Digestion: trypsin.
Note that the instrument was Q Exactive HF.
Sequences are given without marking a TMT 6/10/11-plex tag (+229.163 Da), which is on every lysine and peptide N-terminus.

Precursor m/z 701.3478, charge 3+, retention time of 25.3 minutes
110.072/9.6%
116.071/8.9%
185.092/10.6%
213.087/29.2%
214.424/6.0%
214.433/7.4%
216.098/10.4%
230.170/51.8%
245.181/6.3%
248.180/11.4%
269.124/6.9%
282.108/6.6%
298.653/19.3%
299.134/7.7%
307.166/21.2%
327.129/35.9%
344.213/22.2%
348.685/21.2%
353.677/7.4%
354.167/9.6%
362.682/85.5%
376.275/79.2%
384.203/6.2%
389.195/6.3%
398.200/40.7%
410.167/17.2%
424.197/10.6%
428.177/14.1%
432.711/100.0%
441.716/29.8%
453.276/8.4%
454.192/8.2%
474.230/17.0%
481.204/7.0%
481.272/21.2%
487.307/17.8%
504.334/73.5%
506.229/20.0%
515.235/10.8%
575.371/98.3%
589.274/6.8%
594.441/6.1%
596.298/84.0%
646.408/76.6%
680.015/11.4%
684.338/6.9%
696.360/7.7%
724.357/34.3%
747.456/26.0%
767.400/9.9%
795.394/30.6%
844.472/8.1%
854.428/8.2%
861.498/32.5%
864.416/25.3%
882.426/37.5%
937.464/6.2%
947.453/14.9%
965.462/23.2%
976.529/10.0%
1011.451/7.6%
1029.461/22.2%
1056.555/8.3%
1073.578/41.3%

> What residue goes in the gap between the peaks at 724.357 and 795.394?
The match is alanine (A): gap 71.037, residue mass 71.037.

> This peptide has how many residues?
15 amino acid residues.

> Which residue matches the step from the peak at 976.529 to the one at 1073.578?
That is a gap of 97.049, so it matches proline (P) (residue mass 97.053).

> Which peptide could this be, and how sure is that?
NHDQASM(+15.99)PDNTAAQK
Certainty: firm

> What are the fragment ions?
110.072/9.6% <imm. H>
116.071/8.9% <?>
185.092/10.6% <int(PD-CO)>
213.087/29.2% <int(PD)>
214.424/6.0% <?>
214.433/7.4% <?>
216.098/10.4% <int(NT)>
230.170/51.8% <whole tag>
245.181/6.3% <?>
248.180/11.4% <?>
269.124/6.9% <?>
282.108/6.6% <?>
298.653/19.3% <b3++>
299.134/7.7% <?>
307.166/21.2% <?>
327.129/35.9% <int(PDN)>
344.213/22.2% <b1>
348.685/21.2% <?>
353.677/7.4% <b4-H2O++>
354.167/9.6% <b4-NH3++>
362.682/85.5% <b4++>
376.275/79.2% <y1>
384.203/6.2% <?>
389.195/6.3% <b5-H2O++>
398.200/40.7% <b5++>
410.167/17.2% <?>
424.197/10.6% <?>
428.177/14.1% <int(PDNT)>
432.711/100.0% <b6-H2O++>
441.716/29.8% <b6++>
453.276/8.4% <a2>
454.192/8.2% <?>
474.230/17.0% <?>
481.204/7.0% <?>
481.272/21.2% <b2>
487.307/17.8% <y2-NH3>
504.334/73.5% <y2>
506.229/20.0% <b7-H2O++>
515.235/10.8% <b7++>
575.371/98.3% <y3>
589.274/6.8% <?>
594.441/6.1% <?>
596.298/84.0% <b3>
646.408/76.6% <y4>
680.015/11.4% <p-CH4SO+++>
684.338/6.9% <?>
696.360/7.7% <a4>
724.357/34.3% <b4>
747.456/26.0% <y5>
767.400/9.9% <a5>
795.394/30.6% <b5>
844.472/8.1% <y6-NH3>
854.428/8.2% <a6>
861.498/32.5% <y6>
864.416/25.3% <b6-H2O>
882.426/37.5% <b6>
937.464/6.2% <?>
947.453/14.9% <?>
965.462/23.2% <b7-CH4SO>
976.529/10.0% <y7>
1011.451/7.6% <b7-H2O>
1029.461/22.2% <b7>
1056.555/8.3% <y8-NH3>
1073.578/41.3% <y8>

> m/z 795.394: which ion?
Ion: b5. m/z: 795.394. Corresponds to the first 5 residues (NHDQA), charge 1+.